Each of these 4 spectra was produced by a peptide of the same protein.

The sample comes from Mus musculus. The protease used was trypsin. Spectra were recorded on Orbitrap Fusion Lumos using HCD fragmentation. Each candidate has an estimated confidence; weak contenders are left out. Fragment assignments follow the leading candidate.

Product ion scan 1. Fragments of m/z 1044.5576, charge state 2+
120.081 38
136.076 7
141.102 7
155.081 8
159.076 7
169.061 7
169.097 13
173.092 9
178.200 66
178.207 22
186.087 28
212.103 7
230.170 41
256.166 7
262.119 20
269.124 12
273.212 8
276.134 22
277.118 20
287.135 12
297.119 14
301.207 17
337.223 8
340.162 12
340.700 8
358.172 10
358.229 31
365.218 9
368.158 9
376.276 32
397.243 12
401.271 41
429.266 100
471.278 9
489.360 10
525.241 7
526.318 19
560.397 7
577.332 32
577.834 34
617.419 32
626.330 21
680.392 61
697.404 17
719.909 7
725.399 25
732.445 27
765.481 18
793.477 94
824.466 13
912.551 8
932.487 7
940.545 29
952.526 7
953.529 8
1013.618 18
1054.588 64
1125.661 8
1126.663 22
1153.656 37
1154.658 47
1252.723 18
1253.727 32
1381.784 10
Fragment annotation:
mz,ion
301.207,b1+ +(tmt)-A
358.229,b2+ +G
429.266,b3+ +A
526.318,b4+ +P
680.392,b6+ +PG
793.477,b7+ +L
940.545,b8+ +F
1054.588,b9+ +N
1153.656,b10+ +V
1252.723,b11+ +V
276.134,y2-H2O+
277.118,y2-NH3+
273.212,a1+
401.271,a3+
765.481,a7+
912.551,a8+
1125.661,a10+
141.102,int AP-CO
155.081,int PG
159.076,int TG
169.097,int AP
173.092,int AT
186.087,int QG
262.119,int FN
269.124,int TGQ-H2O
287.135,int TGQ
358.172,int ATGQ
365.218,int PPGL
626.330,int PPGLFN
120.081,imm. F
230.170,cleaved tag
1154.658,b10+ isotope
Proposed peptide: (tmt)-AGAPPGLFNVVQGGAATGQF
Probability: 0.99

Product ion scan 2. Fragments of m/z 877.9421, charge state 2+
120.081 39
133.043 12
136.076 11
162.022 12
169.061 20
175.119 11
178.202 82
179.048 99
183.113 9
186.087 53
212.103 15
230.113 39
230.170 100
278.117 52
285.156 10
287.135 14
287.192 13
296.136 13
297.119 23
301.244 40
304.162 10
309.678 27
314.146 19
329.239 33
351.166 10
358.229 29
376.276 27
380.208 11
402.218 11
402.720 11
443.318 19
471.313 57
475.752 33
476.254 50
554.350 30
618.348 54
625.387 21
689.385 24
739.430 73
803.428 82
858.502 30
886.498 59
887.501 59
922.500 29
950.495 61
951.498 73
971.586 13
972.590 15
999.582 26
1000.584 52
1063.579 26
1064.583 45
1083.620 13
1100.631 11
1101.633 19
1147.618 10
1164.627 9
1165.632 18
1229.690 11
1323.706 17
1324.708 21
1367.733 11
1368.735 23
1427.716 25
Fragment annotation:
mz,ion
179.048,y1+ +C(cam)
278.117,y2+ +V
287.192,b1+ +(tmt)-G
358.229,b2+ +A
471.313,b3+ +L
618.348,b4+ +M(ox)
689.385,b5+ +A
803.428,b6+ +N
950.495,b7+ +F
1063.579,b8+ +L
1164.627,b9+ +T
554.350,b4-CH4SO+
625.387,b5-CH4SO+
739.430,b6-CH4SO+
886.498,b7-CH4SO+
999.582,b8-CH4SO+
1100.631,b9-CH4SO+
443.318,a3+
922.500,a7+
285.156,int GQV
287.135,int TQG
314.146,int QGQ
476.254,int NFLT
120.081,imm. F
133.043,imm. C(cam)
230.170,cleaved tag
887.501,b7-CH4SO+ isotope
951.498,b7+ isotope
Proposed peptide: (tmt)-GALM(ox)ANFLTQGQVC(cam)
Probability: 0.99

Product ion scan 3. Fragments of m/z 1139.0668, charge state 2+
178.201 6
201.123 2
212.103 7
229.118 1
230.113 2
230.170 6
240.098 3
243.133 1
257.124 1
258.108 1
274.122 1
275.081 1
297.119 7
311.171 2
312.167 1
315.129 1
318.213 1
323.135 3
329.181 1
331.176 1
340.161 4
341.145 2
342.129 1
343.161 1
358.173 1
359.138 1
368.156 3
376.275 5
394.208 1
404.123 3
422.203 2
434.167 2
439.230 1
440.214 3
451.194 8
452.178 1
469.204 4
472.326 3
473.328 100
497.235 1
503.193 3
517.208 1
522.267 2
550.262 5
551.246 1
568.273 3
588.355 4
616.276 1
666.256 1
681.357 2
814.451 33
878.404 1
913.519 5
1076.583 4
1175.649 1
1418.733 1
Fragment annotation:
mz,ion
376.275,y1+ +K(tmt)
473.328,y2+ +P
588.355,y3+ +D
814.451,y5+ +PE
913.519,y6+ +V
1076.583,y7+ +Y
1175.649,y8+ +V
681.357,y10++ +GE
1418.733,y11+ +G
258.108,b2+ +EQ
315.129,b3+ +G
240.098,b2-H2O+
297.119,b3-H2O+
368.156,b4-H2O+
469.204,b5-H2O+
568.273,b6-H2O+
230.113,a2+
201.123,int TV
229.118,int EV
257.124,int QGA
274.122,int LC(cam)
275.081,int C(cam)GG
329.181,int GATV
342.129,int PED
343.161,int GGEV
358.173,int QGAT
404.123,int C(cam)GGE
230.170,cleaved tag
Proposed peptide: EQGATVLC(cam)GGEVYVPEDPK(tmt)
Probability: 0.99

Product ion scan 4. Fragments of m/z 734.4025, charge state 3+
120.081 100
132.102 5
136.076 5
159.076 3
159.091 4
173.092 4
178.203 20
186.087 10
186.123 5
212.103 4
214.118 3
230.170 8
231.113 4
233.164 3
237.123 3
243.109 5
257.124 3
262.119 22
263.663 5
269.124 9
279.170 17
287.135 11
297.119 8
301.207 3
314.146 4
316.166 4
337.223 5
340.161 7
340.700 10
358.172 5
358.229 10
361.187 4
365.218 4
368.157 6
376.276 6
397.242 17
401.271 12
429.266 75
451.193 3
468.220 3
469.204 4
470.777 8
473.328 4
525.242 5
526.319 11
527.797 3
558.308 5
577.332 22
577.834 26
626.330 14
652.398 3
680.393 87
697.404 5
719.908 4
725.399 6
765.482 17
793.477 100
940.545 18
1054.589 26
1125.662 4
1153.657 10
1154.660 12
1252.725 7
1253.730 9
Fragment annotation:
mz,ion
132.102,y1+ +L
279.170,y2+ +F
301.207,b1+ +(tmt)-A
358.229,b2+ +G
429.266,b3+ +A
526.319,b4+ +P
680.393,b6+ +PG
793.477,b7+ +L
940.545,b8+ +F
1054.589,b9+ +N
1153.657,b10+ +V
1252.725,b11+ +V
401.271,a3+
652.398,a6+
765.482,a7+
1125.662,a10+
159.076,int TG
173.092,int AT
186.087,int QG
186.123,int NV-CO
214.118,int NV
243.109,int QGG
257.124,int GGAA
262.119,int FN
269.124,int TGQ-H2O
287.135,int TGQ
314.146,int QGGA
358.172,int ATGQ
361.187,int FNV
365.218,int PPGL
626.330,int PPGLFN
120.081,imm. F
230.170,cleaved tag
1154.660,b10+ isotope
1253.730,b11+ isotope
Proposed peptide: (tmt)-AGAPPGLFNVVQGGAATGQFL
Probability: 0.99

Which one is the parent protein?
4-trimethylaminobutyraldehyde dehydrogenase (Aldh9a1, Q9JLJ2).

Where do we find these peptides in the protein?
AGAPPGLFNVVQGGAATGQF (199-218), AGAPPGLFNVVQGGAATGQFL (199-219), GALMANFLTQGQVC (275-288), EQGATVLCGGEVYVPEDPK (348-366).

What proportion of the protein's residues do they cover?
Sequence coverage: 54/494 residues, 11%.